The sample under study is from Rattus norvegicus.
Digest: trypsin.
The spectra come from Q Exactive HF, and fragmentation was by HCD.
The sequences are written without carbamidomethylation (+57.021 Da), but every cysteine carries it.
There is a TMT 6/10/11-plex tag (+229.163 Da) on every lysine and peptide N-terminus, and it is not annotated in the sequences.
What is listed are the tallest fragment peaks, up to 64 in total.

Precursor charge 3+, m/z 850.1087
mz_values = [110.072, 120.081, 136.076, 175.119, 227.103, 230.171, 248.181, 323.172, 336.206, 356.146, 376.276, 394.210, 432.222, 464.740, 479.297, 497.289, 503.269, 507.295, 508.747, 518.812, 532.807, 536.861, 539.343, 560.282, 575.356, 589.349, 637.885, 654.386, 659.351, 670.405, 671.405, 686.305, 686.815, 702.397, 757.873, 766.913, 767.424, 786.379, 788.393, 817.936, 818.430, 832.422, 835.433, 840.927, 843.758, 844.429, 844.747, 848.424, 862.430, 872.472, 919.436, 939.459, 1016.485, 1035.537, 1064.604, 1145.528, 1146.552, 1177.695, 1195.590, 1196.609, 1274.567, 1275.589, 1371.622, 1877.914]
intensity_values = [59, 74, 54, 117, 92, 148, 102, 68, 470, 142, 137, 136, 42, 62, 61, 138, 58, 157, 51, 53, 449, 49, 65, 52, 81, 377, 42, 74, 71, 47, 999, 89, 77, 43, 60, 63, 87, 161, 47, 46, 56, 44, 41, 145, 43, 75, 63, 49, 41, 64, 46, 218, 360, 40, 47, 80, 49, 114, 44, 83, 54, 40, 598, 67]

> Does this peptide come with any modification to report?
Modifications to report: none.

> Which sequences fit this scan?
RIGDPPQALPEEPMEVQGAER
Conf.: 99%
Other candidates: none close

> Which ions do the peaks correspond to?
- b(4), 671.41
- y(12), 1371.62
- b(4) 2+, 336.21
- b(8) 2+, 532.81
- b(9) 2+, 589.35
- y(9), 1016.49
- y(17) 2+, 939.46
- internal PPQAL, 507.30
- intact tag, 230.17
- internal PEE, 356.15
- b(7) 2+, 497.29
- internal PPQA, 394.21
- y(1), 175.12
- b(9), 1177.70
- internal PE, 227.10
- y(10), 1145.53
- prec-NH3 3+, 844.43
- b(4)-NH3, 654.39
- y(6), 659.35
- internal PPQ, 323.17
- y(17), 1877.91
- b(12) 2+, 766.91
- y(11), 1274.57
- y(5), 560.28
- y(9) 2+, 508.75
- b(8), 1064.60
- y(7), 788.39
- y(8), 919.44
- b(11) 2+, 702.40
- y(4), 432.22

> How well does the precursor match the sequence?
+3.5 ppm, based on a calculated m/z of 850.1058.

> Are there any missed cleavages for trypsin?
1 found, after R1.

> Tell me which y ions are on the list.
y1, y4, y5, y6, y7, y8, y9, y10, y11, y12 and y17.

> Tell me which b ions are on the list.
b4, b7, b8, b9, b11 and b12.